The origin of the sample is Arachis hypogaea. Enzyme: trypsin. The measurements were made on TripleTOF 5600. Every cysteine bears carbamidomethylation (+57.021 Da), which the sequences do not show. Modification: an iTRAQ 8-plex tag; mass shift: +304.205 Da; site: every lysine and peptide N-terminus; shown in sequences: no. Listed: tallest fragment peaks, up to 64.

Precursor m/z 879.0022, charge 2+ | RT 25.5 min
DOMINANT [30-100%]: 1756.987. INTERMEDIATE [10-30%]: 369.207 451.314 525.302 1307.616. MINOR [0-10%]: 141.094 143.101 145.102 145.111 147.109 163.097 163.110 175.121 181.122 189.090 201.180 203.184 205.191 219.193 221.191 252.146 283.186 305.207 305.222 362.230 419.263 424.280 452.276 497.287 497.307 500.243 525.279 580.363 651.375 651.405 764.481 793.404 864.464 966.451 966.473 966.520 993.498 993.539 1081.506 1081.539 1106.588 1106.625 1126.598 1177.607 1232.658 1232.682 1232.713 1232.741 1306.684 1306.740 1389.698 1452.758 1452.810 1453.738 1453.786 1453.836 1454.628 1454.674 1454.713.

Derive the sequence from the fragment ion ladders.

The precursor's neutral mass is 1755.990 Da, given m/z 879.0022 and charge 2+.

y series, read from the C-terminus, starting from water plus a proton (19.018):
y1 451.314: +432.296 = K(+304.21)
y2 580.363: +129.049 = E
y3 651.405: +71.042 = A
y4 764.481: +113.076 = L/I
y 1232.713: +468.232 = an unread stretch
Subtracting the last y ion from MH+: 524.28 = possibly G + Y, after taking off the terminal +304.21

b ions read from the N-terminal end; the starting point is a proton (1.007):
b1 362.230: +361.223 = G with the terminal +304.21
b2 525.302: +163.072 = Y
b 864.464: +339.162 = an unread stretch
b 1106.588: +242.124 = possibly E + L/I
b 1306.684: +200.096 = possibly A + E
Mass difference, last b ion to MH+ minus H2O: 432.30 = K(+304.21)

From b 864.464, y 764.481 and the neutral mass: 129.06 = E

So far the sequence reads GY(339.162 Da)ELAEK, with masses in place of the unread parts. Any L could be I.

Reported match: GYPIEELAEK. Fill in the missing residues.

- PIE: calculated 339.179, observed 339.162
The peptide's calculated mass is 1755.987 Da.

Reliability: 99%
Assignments: y1 at 451.31, y2 at 580.36, y3 at 651.41, y4 at 764.48, y8 at 1232.71, b1 at 362.23, b2 at 525.30, b5 at 864.46, b6 at 993.54, b7 at 1106.59, b9 at 1306.68, a2 at 497.31, parent at 1756.99